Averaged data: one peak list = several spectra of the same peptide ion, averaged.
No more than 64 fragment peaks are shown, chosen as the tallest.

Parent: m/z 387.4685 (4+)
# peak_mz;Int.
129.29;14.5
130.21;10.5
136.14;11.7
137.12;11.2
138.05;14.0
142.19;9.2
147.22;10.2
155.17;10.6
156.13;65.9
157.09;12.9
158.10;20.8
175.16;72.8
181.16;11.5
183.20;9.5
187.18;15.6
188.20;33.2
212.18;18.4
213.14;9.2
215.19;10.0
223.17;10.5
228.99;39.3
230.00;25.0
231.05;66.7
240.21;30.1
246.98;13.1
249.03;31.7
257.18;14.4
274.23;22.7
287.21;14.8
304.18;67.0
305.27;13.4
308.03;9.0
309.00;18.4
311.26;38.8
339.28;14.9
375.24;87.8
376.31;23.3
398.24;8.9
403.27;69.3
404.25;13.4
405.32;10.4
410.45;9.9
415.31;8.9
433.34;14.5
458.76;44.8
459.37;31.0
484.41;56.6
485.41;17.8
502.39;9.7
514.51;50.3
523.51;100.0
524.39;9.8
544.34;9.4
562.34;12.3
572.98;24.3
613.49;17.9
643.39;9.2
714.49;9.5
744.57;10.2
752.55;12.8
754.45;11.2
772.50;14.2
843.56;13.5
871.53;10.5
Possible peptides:
1) RM[Oxidation]VVEFREPLVR | 99%
PTMs: oxidation on M2 | Chemical formula: C68H115N21O18S | Explained intensity: 42% | Bond coverage: 7 of 11
Peak identities: y1+ at 175.16; y2+ at 274.23; y4+ at 484.41; y5+ at 613.49; y8++ at 523.51; y9++ at 572.98; b2+ at 304.18; b3+ at 403.27; b4+ at 502.39; y1-NH3+ at 158.10; a3+ at 375.24; y2-NH3+ or y6+++ at 257.18; y7++ or b7-H2O++ at 458.76; b3+ 13C at 404.25; y4+ 13C at 485.41

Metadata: Sample organism: Zea mays. Fragmented by HCD. Fragments were measured at unit resolution, so match them within 0.5 m/z.